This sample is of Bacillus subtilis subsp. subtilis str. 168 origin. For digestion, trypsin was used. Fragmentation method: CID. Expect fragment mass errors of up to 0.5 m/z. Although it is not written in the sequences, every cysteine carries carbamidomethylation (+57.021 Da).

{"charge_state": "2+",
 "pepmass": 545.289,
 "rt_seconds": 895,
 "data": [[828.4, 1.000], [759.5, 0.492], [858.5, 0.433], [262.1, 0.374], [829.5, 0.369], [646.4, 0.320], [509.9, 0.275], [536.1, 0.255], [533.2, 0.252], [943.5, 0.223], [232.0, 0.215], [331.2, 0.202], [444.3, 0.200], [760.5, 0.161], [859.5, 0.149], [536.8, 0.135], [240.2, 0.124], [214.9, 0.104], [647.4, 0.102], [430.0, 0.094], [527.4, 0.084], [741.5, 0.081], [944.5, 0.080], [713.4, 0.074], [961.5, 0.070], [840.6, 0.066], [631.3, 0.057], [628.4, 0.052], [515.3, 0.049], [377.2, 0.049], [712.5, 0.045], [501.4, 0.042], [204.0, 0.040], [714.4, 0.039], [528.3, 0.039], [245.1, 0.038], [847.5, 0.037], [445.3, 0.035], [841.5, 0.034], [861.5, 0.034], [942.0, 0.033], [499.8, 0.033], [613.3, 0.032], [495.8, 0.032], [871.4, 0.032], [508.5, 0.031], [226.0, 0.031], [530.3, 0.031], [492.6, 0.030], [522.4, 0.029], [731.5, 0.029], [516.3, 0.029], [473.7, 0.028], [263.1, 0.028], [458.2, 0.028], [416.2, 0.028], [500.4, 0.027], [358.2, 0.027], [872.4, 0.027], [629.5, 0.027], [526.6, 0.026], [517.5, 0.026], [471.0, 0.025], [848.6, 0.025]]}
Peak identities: 262.1 is y2, 377.2 is y3, 533.2 is y4, 646.4 is y5, 759.5 is y6, 858.5 is y7, 430.0 is y7++, 509.9 is y8++, 232.0 is b2, 331.2 is b3, 444.3 is b4, 713.4 is b6, 828.4 is b7, 943.5 is b8, 515.3 is y4-H2O, 628.4 is y5-H2O, 741.5 is y6-H2O, 840.6 is y7-H2O, 204.0 is a2, 416.2 is a4, 536.1 is parent-H2O++, 445.3 is b4 iso1, 629.5 is y5-H2O iso1, 647.4 is y5 iso1, 714.4 is b6 iso1, 760.5 is y6 iso1, 829.5 is b7 iso1, 859.5 is y7 iso1, 944.5 is b8 iso1
Leading candidate: ACVIIRDDK, secure
Modified residues: only the fixed ones
Monoisotopic mass: 1088.5648 Da
Bond coverage: 8 of 8
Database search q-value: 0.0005
Protein: Large ribosomal subunit protein uL14 (rplN, P12875)
Order not fixed by the main ion series: none